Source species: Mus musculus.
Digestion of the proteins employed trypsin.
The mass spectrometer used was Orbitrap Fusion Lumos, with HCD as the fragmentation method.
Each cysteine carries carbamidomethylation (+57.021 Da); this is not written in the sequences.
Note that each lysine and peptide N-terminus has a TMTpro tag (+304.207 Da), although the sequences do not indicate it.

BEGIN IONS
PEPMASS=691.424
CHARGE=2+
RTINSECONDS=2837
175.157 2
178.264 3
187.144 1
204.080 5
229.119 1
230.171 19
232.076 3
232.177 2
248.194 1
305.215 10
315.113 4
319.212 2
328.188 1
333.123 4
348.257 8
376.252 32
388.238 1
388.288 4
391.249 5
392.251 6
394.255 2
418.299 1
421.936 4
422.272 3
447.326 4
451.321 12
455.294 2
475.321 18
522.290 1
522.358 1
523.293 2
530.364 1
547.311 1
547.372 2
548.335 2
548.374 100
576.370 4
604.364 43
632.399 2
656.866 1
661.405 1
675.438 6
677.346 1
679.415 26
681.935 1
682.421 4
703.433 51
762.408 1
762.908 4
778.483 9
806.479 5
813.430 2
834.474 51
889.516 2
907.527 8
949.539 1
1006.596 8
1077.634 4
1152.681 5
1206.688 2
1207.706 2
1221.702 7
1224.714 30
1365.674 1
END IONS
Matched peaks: 229.119 = internal VE; 305.215 = cleaved tag; 328.188 = internal VEV; 348.257 = a1; 376.252 = b1; 447.326 = a2; 451.321 = y1; 475.321 = b2; 530.364 = y2-H2O; 548.374 = y2; 576.370 = a3; 604.364 = b3; 661.405 = y3-H2O; 675.438 = a4; 679.415 = y3; 682.421 = precursor-H2O²⁺; 703.433 = b4; 778.483 = y4; 806.479 = a5; 834.474 = b5; 889.516 = y5-H2O; 907.527 = y5; 1006.596 = y6
Peptide: AVEVMPK
Posterior probability: 99%
Modifications: only the fixed ones
Chemical formula: C50[13C]14H110N10[15N]4O16S
Calculated mass: 1380.8296 Da
Bonds covered: 6 of 6
Order not fixed by the main ion series: none